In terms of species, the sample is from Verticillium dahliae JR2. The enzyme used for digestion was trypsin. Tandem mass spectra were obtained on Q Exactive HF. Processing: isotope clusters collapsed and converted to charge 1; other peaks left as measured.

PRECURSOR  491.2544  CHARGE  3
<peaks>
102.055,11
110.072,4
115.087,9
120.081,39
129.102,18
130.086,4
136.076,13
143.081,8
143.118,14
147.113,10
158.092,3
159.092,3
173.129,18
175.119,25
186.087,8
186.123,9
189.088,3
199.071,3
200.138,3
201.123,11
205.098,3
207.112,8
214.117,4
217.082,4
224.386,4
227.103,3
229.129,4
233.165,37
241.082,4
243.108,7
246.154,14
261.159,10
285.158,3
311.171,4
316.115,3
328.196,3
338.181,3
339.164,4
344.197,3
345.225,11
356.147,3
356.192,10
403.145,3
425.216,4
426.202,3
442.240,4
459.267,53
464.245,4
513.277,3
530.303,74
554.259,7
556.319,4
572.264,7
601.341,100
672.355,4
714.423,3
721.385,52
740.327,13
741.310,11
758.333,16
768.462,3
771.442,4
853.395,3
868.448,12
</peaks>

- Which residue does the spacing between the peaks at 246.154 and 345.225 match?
  A difference of 99.071 is observed; it matches valine (V), residue mass 99.068.

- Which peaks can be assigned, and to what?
  y_1 175.119
y_2 246.154
y_3 345.225
y_4 459.267
y_5 530.303
y_6 601.341
y_7 714.423
y_8 771.442
y_13(2+) 672.355
b_2 243.108
b_3 356.192
b_5 572.264
b_7 758.333
y_1-NH3 158.092
y_2-NH3 229.129
y_4-NH3 442.240
y_5-NH3 513.277
b_3-H2O 338.181
b_3-NH3 339.164
b_4-H2O 425.216
b_4-NH3 426.202
b_5-H2O 554.259
b_7-H2O 740.327
b_7-NH3 741.310
b_8-H2O 853.395
a_3 328.196
AA-CO internal 115.087
AA internal 143.081
LS-CO internal 173.129
AN internal 186.087
NV-CO internal 186.123
SE-CO internal 189.088
SE-H2O internal 199.071
LS internal 201.123
NV internal 214.117
SE internal 217.082
ANV internal 285.158
EEG internal 316.115
SEEG internal 403.145
immonium E 102.055

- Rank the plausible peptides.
  1) QNLSEEGLAANVAR - 0.99

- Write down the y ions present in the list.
  y1, y2, y3, y4, y5, y6, y7, y8 and y13.

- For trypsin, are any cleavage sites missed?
  The peptide contains none.

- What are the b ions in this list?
  b2, b3, b5 and b7.

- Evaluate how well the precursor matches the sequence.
  Since the calculated m/z is 491.2548, the error works out to -0.9 ppm.